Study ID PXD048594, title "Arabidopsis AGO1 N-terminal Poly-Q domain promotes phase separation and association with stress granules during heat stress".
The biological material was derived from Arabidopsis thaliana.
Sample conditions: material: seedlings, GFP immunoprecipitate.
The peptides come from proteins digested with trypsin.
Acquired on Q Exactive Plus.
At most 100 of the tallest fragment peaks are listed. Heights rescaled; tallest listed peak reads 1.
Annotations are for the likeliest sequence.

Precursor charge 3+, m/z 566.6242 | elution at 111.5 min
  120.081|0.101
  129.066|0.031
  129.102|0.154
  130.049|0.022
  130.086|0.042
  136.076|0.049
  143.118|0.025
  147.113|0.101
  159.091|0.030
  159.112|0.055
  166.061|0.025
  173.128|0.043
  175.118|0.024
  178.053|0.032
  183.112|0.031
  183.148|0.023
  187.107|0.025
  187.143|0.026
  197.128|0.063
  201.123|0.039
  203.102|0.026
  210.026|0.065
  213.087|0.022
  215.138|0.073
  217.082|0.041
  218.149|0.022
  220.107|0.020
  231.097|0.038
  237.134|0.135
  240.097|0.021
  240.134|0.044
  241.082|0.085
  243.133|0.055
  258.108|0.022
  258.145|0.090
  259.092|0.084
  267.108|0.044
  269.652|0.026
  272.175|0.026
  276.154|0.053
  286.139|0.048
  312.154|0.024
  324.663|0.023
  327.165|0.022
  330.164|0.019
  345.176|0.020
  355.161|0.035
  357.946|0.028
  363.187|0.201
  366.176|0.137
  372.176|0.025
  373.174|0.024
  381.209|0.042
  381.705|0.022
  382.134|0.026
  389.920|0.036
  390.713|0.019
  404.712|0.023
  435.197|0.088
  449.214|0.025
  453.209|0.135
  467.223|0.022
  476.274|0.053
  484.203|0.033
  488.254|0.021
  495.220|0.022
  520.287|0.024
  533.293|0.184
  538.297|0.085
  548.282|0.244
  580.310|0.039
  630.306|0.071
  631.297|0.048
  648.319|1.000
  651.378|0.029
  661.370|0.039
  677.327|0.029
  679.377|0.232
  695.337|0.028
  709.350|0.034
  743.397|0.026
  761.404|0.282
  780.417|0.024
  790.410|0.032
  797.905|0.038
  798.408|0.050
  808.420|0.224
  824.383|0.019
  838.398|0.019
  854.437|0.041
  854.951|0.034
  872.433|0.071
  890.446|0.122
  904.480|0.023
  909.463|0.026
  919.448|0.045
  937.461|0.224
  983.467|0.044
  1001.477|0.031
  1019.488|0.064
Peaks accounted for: 129.102 is y1-H2O; 130.086 is y1-NH3; 147.113 is y1; 173.128 is int(SI-CO); 183.112 is int(SI-H2O); 201.123 is int(SI); 215.138 is int(LE-CO); 217.082 is int(ES); 231.097 is int(EE-CO); 237.134 is b2; 241.082 is int(EE-H2O); 243.133 is int(LE); 258.145 is y2-H2O; 259.092 is int(EE); 267.108 is int(HE); 276.154 is y2; 286.139 is int(IN(+0.98)G); 312.154 is int(ESI-H2O); 324.663 is y6++; 330.164 is int(ESI); 345.176 is y3-H2O; 363.187 is y3; 366.176 is b3; 372.176 is int(LEE); 373.174 is int(N(+0.98)GLS); 381.209 is y7++; 404.712 is b7++; 435.197 is b4-H2O; 453.209 is b4; 467.223 is int(HESI); 476.274 is y4; 533.293 is y5; 548.282 is b5-H2O; 630.306 is y6-H2O; 631.297 is y6-NH3; 648.319 is y6; 651.378 is a6; 661.370 is b6-H2O; 679.377 is b6; 743.397 is y7-H2O; 761.404 is y7; 790.410 is b7-H2O; 808.420 is b7; 872.433 is y8-H2O; 890.446 is y8; 909.463 is a8; 919.448 is b8-H2O; 937.461 is b8; 1001.477 is y9-H2O; 1019.488 is y9
Putative IDs:
1. VHESILEEIN(+0.98)GLSEK, almost certain, 99%
Mods: deamidation on N10
Molecular formula: C73H120N18O28
Monoisotopic mass: 1696.8519 Da
Share of listed intensity explained: 75%
Bond coverage: 12 of 14
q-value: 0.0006
Precursor neutral mass: 1696.851 Da
Residues whose order the peaks leave open: V1-H2